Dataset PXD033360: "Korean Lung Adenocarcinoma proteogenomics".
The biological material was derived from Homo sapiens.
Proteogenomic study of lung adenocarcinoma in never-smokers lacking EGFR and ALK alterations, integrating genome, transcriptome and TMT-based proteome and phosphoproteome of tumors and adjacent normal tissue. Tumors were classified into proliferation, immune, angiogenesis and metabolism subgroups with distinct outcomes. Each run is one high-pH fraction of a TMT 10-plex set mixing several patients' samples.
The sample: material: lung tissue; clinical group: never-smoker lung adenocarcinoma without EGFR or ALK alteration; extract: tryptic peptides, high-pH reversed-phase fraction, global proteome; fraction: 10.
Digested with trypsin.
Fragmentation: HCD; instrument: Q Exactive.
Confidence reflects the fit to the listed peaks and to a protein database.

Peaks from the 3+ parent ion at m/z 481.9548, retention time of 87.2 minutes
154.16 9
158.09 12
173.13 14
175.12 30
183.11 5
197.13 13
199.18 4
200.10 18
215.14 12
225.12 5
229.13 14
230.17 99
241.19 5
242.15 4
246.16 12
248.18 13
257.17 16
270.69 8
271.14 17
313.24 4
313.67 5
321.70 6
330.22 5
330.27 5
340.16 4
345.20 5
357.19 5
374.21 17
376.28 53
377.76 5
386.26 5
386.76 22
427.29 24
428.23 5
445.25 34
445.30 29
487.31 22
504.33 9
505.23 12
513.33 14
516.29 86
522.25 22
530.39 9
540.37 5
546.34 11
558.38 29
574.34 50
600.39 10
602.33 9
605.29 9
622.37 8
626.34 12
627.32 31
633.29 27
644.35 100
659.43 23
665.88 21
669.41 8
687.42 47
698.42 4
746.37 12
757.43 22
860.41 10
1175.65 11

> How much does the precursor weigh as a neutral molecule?
Multiplying (m/z − 1.00728) by 3 gives a neutral mass of 1442.843 Da.

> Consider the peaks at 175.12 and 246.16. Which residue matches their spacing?
Observed 71.04, residue mass 71.04, matched to alanine (A).

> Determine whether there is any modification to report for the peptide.
Yes, the peptide has a TMT 6/10/11-plex tag on K3.

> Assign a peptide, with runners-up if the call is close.
LSK[TMT6plex]ELQAAQAR
Posterior probability: 99%
Other contenders: none close

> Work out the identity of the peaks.
158.09 y(1)-NH3, 173.13 a(2), 175.12 y(1), 183.11 b(2)-H2O, 200.10 internal QA, 229.13 y(2)-NH3, 230.17 intact tag, 242.15 internal LQ, 246.16 y(2), 270.69 b(3)-H2O 2+, 271.14 internal QAA, 357.19 y(3)-NH3, 374.21 y(3), 427.29 internal SK[TMT6plex]-H2O, 428.23 y(4)-NH3, 445.25 y(4), 445.30 internal SK[TMT6plex], 487.31 internal K[TMT6plex]E, 516.29 y(5), 530.39 a(3), 540.37 b(3)-H2O, 558.38 b(3), 574.34 internal SK[TMT6plex]E, 600.39 internal K[TMT6plex]EL, 622.37 y(9) 2+, 627.32 y(6)-NH3, 644.35 y(6), 659.43 a(4), 665.88 y(10) 2+, 669.41 b(4)-H2O, 687.42 b(4), 757.43 y(7)

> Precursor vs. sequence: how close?
Calculated m/z 481.9542 implies an error of +1.2 ppm.